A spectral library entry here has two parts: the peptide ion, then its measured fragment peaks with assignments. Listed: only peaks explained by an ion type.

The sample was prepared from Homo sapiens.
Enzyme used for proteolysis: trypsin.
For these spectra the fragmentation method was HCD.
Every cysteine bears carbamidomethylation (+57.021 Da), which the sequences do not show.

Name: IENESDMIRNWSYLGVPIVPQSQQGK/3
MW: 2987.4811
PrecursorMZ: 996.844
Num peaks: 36
129.103 24 y1-H2O
136.076 116 immonium Y
147.114 22 y1
159.093 76 immonium W
183.150 158 int PI-CO
204.135 23 y2
211.145 282 int PI
215.140 57 a2
226.121 19 int PQ
243.135 54 b2
244.094 59 int EN
310.214 137 int VPI
334.177 24 int YLG
357.180 28 b3
386.703 60 y7 2+
441.211 19 int PQSQ
446.153 29 int NESD
541.306 298 y10 2+
547.289 87 y5
569.273 24 int PQSQQ
738.341 51 b12 2+
772.398 927 y7
810.856 25 b13-H2O 2+
811.356 52 b13-NH3 2+
871.466 160 y8
896.413 47 b15-NH3 2+
904.909 52 b15 2+
954.451 19 b16 2+
984.546 28 y9
1081.605 999 y10
1088.512 19 b9
1237.682 121 y12
1475.638 25 b12
1638.729 21 b13
1808.801 23 b15
1907.910 119 b16
Confidence: very high

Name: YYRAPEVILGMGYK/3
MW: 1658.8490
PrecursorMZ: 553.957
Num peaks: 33
102.055 45 immonium E
104.053 97 immonium M
129.102 185 y1-H2O
130.086 102 y1-NH3
136.075 429 immonium Y
147.112 211 y1
185.164 119 int VI-CO
189.069 57 int GM
199.180 89 int IL-CO
213.160 37 int VI
227.102 51 int PE
227.175 32 int IL
246.090 92 int GMG
292.164 34 y2-H2O
299.138 70 a2
310.175 117 y2
326.167 50 b5 2+
359.173 49 int LGMG
367.197 220 y3
390.687 56 b6 2+
440.221 33 b7 2+
483.234 95 b3
498.236 138 y4
668.340 566 y6
748.898 33 y13 2+
749.397 35 y13 2+ isotope
752.370 182 a6
780.365 999 b6
781.431 139 y7
851.439 168 a7
879.434 577 b7
964.523 135 a8
992.518 142 b8
Confidence: very high

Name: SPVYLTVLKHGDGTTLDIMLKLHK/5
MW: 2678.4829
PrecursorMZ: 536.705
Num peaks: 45
110.071 104 immonium H
129.103 572 y1-H2O
130.086 145 y1-NH3
136.076 344 immonium Y
147.113 216 y1
157.098 999 a2
169.134 378 int PV-CO
173.129 61 int TV-CO
185.093 554 b2
187.144 150 int LT-CO
197.128 219 int PV
201.123 180 int TV
215.140 105 int LT
229.118 93 int LD
235.145 540 int VY-CO
242.188 178 int LK
249.161 297 int YL-CO
251.151 61 int LH
263.140 374 int VY
277.156 55 int YL
284.161 371 b3
330.168 58 int TLD
360.194 188 int PVY
379.247 61 y3-H2O
397.256 153 y3
419.231 118 a4
441.782 197 y7 2+
447.225 364 b4
473.277 45 int PVYL
492.332 57 int LKLH
499.300 103 y8 2+
507.342 117 y4-H2O
525.349 187 y4
542.297 56 b5-H2O
555.840 114 y9 2+
560.310 341 b5
574.325 119 int PVYLT
606.366 161 y10 2+
638.437 337 y5
643.347 286 b6-H2O
661.358 160 b6
769.481 244 y6
830.948 91 y15-H2O 2+
839.953 54 y15 2+
997.581 50 y8
Confidence: very high